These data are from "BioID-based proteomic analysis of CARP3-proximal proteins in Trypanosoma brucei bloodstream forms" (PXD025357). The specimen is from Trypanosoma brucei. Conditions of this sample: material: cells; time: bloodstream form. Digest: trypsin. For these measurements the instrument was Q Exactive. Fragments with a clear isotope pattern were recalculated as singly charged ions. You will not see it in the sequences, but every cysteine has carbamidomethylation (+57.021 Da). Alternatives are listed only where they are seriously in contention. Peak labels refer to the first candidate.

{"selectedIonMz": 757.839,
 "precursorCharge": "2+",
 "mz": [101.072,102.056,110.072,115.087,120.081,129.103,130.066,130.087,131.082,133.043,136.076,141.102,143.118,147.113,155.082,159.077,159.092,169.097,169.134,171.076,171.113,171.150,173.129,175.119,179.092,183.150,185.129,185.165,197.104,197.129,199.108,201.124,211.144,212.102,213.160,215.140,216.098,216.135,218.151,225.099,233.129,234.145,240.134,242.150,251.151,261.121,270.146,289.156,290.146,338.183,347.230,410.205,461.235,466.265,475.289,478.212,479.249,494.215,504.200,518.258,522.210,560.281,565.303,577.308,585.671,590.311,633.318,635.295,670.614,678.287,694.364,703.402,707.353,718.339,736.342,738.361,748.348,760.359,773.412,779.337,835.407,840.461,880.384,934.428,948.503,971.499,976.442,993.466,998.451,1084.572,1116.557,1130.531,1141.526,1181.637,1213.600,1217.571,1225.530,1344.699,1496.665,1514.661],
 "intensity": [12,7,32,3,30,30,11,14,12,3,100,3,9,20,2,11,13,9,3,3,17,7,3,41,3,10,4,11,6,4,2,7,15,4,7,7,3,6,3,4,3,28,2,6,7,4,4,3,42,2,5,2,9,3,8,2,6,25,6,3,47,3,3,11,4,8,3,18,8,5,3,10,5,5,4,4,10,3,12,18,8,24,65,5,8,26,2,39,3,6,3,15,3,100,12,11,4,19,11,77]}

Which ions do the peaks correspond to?
y7 (880.384), b4 (522.210), y2 (290.146), y1 (175.119), y8 (993.466), H immonium (110.072), a4 (494.215), b5 (635.295), y6 (779.337), y9 (1130.531), W immonium (159.092), Q immonium (101.072), b4-18 (504.200), y5 (678.287), b6 (736.342), b10 (1225.530), C(cam) immonium (133.043), y4 (518.258), y8-17 (976.442), internal-SHL (338.183)

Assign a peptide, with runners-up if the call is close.
[-17.0265]-QWSHLTTCIDDR (0.99)

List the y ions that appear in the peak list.
y1, y2, y4, y5, y6, y7, y8 and y9.

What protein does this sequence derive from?
Protein transport protein Sec13, putative (Tb10.61.2630, Q388I4), residues 283 to 294.